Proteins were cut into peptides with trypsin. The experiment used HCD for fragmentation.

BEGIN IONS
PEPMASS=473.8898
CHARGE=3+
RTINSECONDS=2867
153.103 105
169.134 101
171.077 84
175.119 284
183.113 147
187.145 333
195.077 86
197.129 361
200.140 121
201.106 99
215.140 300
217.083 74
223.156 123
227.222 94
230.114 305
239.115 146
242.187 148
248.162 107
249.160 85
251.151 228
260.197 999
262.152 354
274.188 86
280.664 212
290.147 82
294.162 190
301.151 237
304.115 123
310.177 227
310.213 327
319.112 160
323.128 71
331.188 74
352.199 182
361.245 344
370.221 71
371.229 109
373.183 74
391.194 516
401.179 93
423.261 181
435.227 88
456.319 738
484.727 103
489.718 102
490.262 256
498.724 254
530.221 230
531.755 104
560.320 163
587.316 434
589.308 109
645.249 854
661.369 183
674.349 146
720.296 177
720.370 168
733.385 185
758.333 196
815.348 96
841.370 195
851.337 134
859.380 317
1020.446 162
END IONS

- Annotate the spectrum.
  b(5) at 645.25; b(7) at 859.38; b(8)²⁺ at 498.72; b(4) at 530.22; y(2) at 310.18; b(6) at 758.33; b(7)-H2O at 841.37; b(8)-H2O²⁺ at 489.72; b(3) at 401.18; a(2) at 217.08; a(3) at 373.18; b(5)²⁺ at 323.13

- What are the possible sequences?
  {"DEREDITHNYK": "very high"}

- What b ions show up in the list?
  b3, b4, b5, b6, b7 and b8.